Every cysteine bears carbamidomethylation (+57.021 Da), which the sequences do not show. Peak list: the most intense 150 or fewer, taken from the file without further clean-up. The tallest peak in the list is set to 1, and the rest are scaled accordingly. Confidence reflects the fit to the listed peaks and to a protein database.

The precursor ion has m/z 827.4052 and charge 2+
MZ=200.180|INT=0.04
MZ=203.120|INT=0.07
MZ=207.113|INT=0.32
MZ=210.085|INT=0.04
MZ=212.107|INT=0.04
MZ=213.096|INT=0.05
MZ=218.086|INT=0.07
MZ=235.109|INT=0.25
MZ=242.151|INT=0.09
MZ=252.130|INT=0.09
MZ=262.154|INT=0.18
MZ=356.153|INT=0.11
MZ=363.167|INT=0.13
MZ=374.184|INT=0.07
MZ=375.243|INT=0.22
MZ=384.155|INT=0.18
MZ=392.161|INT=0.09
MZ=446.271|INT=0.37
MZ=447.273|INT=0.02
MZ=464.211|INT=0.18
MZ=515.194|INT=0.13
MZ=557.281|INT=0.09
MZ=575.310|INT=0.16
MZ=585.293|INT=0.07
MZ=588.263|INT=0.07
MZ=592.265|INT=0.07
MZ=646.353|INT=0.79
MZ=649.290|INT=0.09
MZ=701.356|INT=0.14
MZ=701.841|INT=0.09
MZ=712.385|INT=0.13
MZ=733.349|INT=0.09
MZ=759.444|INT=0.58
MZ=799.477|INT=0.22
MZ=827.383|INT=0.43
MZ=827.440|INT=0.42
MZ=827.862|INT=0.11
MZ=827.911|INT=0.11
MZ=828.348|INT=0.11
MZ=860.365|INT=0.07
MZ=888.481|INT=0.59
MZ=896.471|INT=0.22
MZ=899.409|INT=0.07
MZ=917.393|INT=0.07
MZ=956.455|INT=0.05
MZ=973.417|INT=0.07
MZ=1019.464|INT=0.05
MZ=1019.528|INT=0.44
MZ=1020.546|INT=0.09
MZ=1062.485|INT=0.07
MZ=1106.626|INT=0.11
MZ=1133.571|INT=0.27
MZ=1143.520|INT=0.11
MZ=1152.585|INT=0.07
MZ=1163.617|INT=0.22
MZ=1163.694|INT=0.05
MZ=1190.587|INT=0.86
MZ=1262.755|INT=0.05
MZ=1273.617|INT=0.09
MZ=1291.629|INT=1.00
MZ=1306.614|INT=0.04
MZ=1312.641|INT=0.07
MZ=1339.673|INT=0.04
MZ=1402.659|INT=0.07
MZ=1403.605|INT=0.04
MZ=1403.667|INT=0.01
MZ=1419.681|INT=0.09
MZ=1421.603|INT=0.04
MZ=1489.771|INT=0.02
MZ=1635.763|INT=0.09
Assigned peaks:
207.113 → a2
235.109 → b2
262.154 → y2
363.167 → b3
375.243 → y3
446.271 → y4
447.273 → y4 iso1
464.211 → b4
575.310 → y5
646.353 → y6
701.356 → y13-H2O++
701.841 → y13-NH3++
759.444 → y7
888.481 → y8
1019.528 → y9
1133.571 → y10
1190.587 → y11
1273.617 → y12-H2O
1291.629 → y12
1402.659 → y13-NH3
1403.667 → y13-NH3 iso1
1419.681 → y13
Plausible peptides:
1. YAQTGNMELAEALSR (fairly confident, 90%)
Chemical formula: C69H112N20O25S
Monoisotopic mass: 1652.7828 Da
Precursor mass error: +7.9 ppm
Cleavages seen: 12 of 14
Stretches of unproven order: Y1-A2, S14-R15

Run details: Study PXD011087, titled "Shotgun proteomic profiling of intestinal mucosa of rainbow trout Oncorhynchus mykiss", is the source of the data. The sample was sourced from Oncorhynchus mykiss. Conditions of this sample: material: posterior intestinal mucosa; treatment: Yersinia ruckeri biotype 1 (CSF007-82) bath exposure; time: 3 days post exposure; extract: FASP tryptic digest. Proteins were cut into peptides with trypsin. The peptides were measured on TripleTOF 5600.